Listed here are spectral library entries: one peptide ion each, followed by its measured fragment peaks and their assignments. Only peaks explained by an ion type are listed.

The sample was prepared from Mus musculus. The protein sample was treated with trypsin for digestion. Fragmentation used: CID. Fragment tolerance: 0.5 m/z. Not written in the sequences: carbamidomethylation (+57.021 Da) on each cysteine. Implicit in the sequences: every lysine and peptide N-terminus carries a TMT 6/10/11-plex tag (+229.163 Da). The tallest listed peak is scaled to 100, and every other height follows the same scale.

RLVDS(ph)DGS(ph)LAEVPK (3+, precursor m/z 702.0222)
376.2 9 y1
449.3 9 b6-H3PO4 2+
473.4 100 y2
561.2 8 b8-H3PO4 2+
572.3 16 y3
573.2 5 y3 iso1
617.8 31 b9-H3PO4 2+
653.1 33 b10-H3PO4 2+
713.3 6 b4
767.1 91 b11 2+ or b12-H3PO4 2+
772.3 11 y5
816.3 54 b12 2+
Chance of being right: 99%

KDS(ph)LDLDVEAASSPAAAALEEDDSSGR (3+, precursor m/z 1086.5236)
549.3 12 b5 2+
614.3 21 b7-H3PO4 2+
663.5 49 b7 2+
777.5 30 b9 2+
813.1 50 b10 2+
848.5 75 b11 2+
917.7 100 y19 2+
926.6 23 b13-H2O 2+
935.8 17 b13 2+
1007.4 22 y9
1010.6 19 b15-H2O 2+
1019.4 24 b15 2+
1126.0 15 b18 2+
1149.3 15 y11
1150.4 12 y11 iso1
1247.4 12 b20 2+
1388.5 59 y14
1389.5 59 y14 iso1
1562.6 17 y16
Chance of being right: 99%